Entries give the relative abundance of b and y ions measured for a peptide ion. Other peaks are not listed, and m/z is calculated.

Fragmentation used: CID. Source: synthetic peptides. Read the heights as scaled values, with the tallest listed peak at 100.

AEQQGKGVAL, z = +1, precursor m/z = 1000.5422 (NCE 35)
329.146 2 b_3+
457.204 9 b_4+
487.324 6 y_5+
514.226 12 b_5+
544.345 12 y_6+
642.321 14 b_6+
672.404 2 y_7+
699.342 17 b_7+
798.410 100 b_8+
800.462 7 y_8+
869.448 57 b_9+

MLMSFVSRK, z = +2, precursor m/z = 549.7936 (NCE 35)
245.132 41 b_2+
303.214 7 y_2+
318.695 2 y_5++
362.211 7 y_6++
376.172 13 b_3+
390.246 25 y_3+
427.731 96 y_7++
463.204 10 b_4+
476.741 5 b_8++
484.273 44 y_8++
489.314 42 y_4+
610.273 5 b_5+
636.383 40 y_5+
709.341 5 b_6+
723.415 98 y_6+
796.373 2 b_7+
854.455 100 y_7+
952.474 19 b_8+
967.539 9 y_8+

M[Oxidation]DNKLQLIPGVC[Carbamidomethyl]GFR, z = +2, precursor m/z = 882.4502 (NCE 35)
377.113 1 b_3+
379.209 1 y_3+
486.763 1 b_8++
505.208 2 b_4+
539.240 5 y_4+
573.808 1 y_10++
618.292 7 b_5+
693.349 2 b_12++
694.398 5 y_12++
695.329 3 y_6+
746.350 7 b_6+
751.419 24 y_13++
792.382 100 y_7+
795.394 6 b_14++
808.932 2 y_14++
859.434 13 b_7+
905.466 16 y_8+
972.518 35 b_8+
1018.550 13 y_9+
1069.571 2 b_9+
1146.609 15 y_10+
1225.661 3 b_11+
1259.693 9 y_11+
1589.781 2 b_14+

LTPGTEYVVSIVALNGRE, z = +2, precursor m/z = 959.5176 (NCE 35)
361.183 5 y_3+
475.226 1 y_4+
588.310 2 y_5+
659.347 3 y_6+
660.370 10 y_12++
758.416 2 y_7+
852.452 100 y_16++
861.435 3 b_8+
871.500 1 y_8+
885.991 2 b_17++
1047.536 1 b_10+
1057.600 2 y_10+
1156.668 1 y_11+
1160.620 2 b_11+
1259.688 4 b_12+
1330.725 3 b_13+
1443.809 5 b_14+

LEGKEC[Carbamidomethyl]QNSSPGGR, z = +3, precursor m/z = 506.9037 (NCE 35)
243.134 17 b_2+
289.162 4 y_3+
300.155 2 b_3+
337.664 4 y_7++
359.165 4 b_6++
386.215 25 y_4+
401.694 10 y_8++
423.195 2 b_7++
428.250 1 b_4+
473.247 13 y_5+
480.216 8 b_8++
481.709 5 y_9++
523.732 3 b_9++
557.293 4 b_5+
560.279 7 y_6+
567.248 15 b_10++
638.789 100 y_12++
672.796 2 b_13++
674.322 5 y_7+
703.310 15 y_13++
717.324 2 b_6+
802.380 1 y_8+

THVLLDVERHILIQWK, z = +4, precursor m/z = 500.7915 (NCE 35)
167.100 2 y_2++
239.114 15 b_2+
333.192 4 y_2+
338.182 7 b_3+
344.213 2 y_5++
355.201 1 b_9+++
365.226 9 y_8+++
400.755 10 y_6++
408.240 1 y_9+++
438.582 11 b_11+++
441.263 72 y_10+++
451.266 7 b_4+
461.251 6 y_3+
469.285 2 y_7++
476.277 45 b_12+++
479.605 4 y_11+++
513.972 2 b_13+++
517.300 4 y_12+++
532.298 3 b_9++
547.335 4 y_8++
554.995 18 y_13+++
556.658 4 b_14+++
564.350 5 b_5+
574.335 31 y_4+
588.017 100 y_14+++
600.828 28 b_10++
611.856 7 y_9++
618.684 3 b_15+++
633.704 5 y_15+++
657.370 21 b_11++
661.391 7 y_10++
679.377 18 b_6+
687.419 19 y_5+
713.912 8 b_12++
718.904 19 y_11++
770.454 2 b_13++
775.446 22 y_12++
778.446 1 b_7+
800.503 2 y_6+
831.988 4 y_13++
834.483 5 b_14++
907.488 1 b_8+
1063.589 3 b_9+

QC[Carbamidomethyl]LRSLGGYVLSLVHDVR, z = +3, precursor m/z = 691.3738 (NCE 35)
263.640 2 y_4++
274.187 45 y_2+
313.174 2 y_5++
369.716 2 y_6++
389.214 4 y_3+
413.233 4 y_7++
436.724 2 b_8++
469.775 4 y_8++
518.256 11 b_9++
519.309 5 y_9++
526.273 20 y_4+
558.282 10 b_4+
567.790 9 b_10++
600.840 9 y_10++
624.332 8 b_11++
625.342 31 y_5+
629.351 3 y_11++
645.314 4 b_5+
657.862 9 y_12++
667.848 6 b_12++
738.426 13 y_6+
758.398 4 b_6+
773.924 9 b_14++
815.419 1 b_7+
825.458 26 y_7+
835.970 2 y_15++
842.454 9 b_15++
872.441 3 b_8+
892.513 25 y_16++
899.967 100 b_16++
938.542 19 y_8+
949.501 5 b_17++
972.528 2 y_17++
1035.504 8 b_9+
1037.610 5 y_9+
1134.572 7 b_10+
1247.656 2 b_11+
1546.841 2 b_14+

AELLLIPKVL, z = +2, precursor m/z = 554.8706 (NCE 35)
201.087 7 b_2+
231.170 3 y_2+
314.171 22 b_3+
359.265 3 y_3+
427.255 26 b_4+
439.789 2 b_8++
454.831 9 y_8++
456.318 100 y_4+
489.323 21 b_9++
540.339 42 b_5+
569.402 51 y_5+
653.423 75 b_6+
682.486 55 y_6+
750.476 2 b_7+
795.570 15 y_7+
878.571 7 b_8+
908.654 8 y_8+
977.639 23 b_9+

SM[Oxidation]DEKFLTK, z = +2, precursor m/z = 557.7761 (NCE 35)
235.075 18 b_2+
248.160 27 y_2+
350.102 27 b_3+
361.245 14 y_3+
383.229 5 y_6++
440.742 18 y_7++
479.144 32 b_4+
484.723 14 b_8++
508.313 55 y_4+
514.260 41 y_8++
607.239 5 b_5+
636.408 41 y_5+
754.308 9 b_6+
765.451 32 y_6+
867.392 32 b_7+
880.477 100 y_7+
968.439 36 b_8+

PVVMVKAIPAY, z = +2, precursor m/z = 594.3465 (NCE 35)
182.081 3 y_1+
197.128 12 b_2+
253.118 4 y_2+
296.197 9 b_3+
327.704 2 b_6++
331.697 2 y_6++
350.171 60 y_3+
419.765 1 b_8++
427.237 10 b_4+
446.752 1 y_8++
463.255 7 y_4+
468.291 4 b_9++
496.286 1 y_9++
503.810 19 b_10++
526.306 14 b_5+
534.292 2 y_5+
545.820 2 y_10++
654.401 5 b_6+
662.387 13 y_6+
725.438 8 b_7+
761.456 18 y_7+
838.522 100 b_8+
892.496 26 y_8+
991.565 47 y_9+
1006.612 10 b_10+
1090.633 2 y_10+

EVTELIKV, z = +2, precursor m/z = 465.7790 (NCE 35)
229.118 9 b_2+
246.181 100 y_2+
351.723 14 y_6++
359.265 19 y_3+
407.239 5 b_7++
472.349 14 y_4+
572.293 2 b_5+
601.392 6 y_5+
685.377 15 b_6+
702.440 16 y_6+
813.472 8 b_7+

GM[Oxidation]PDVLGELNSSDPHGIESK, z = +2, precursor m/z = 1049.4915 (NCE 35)
363.187 3 y_3+
476.271 1 y_4+
516.212 5 b_5+
533.293 8 y_5+
585.773 1 y_11++
629.296 5 b_6+
670.352 3 y_6+
686.318 1 b_7+
735.347 1 y_14++
767.405 100 y_7+
783.349 1 b_15++
791.889 2 y_15++
811.859 1 b_16++
815.360 5 b_8+
841.423 6 y_16++
868.401 2 b_17++
882.432 5 y_8+
898.937 1 y_17++
928.444 8 b_9+
932.923 3 b_18++
947.463 46 y_18++
969.464 6 y_9+
976.439 4 b_19++
1020.981 6 y_19++
1042.487 2 b_10+
1056.496 2 y_10+
1129.519 5 b_11+
1170.539 15 y_11+
1216.551 2 b_12+
1283.623 11 y_12+
1331.578 47 b_13+
1412.665 4 y_13+
1428.631 5 b_14+
1469.687 19 y_14+
1565.690 5 b_15+
1582.771 10 y_15+
1681.839 2 y_16+
1735.796 4 b_17+
1864.838 2 b_18+

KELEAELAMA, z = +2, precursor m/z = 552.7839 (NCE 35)
221.095 13 y_2+
292.133 3 y_3+
371.229 2 b_3+
405.217 6 y_4+
407.221 2 b_7++
442.740 25 b_8++
500.271 10 b_4+
508.260 100 b_9++
534.259 7 y_5+
571.309 7 b_5+
605.296 4 y_6+
700.351 9 b_6+
734.339 1 y_7+
813.435 12 b_7+
884.472 60 b_8+
1015.513 4 b_9+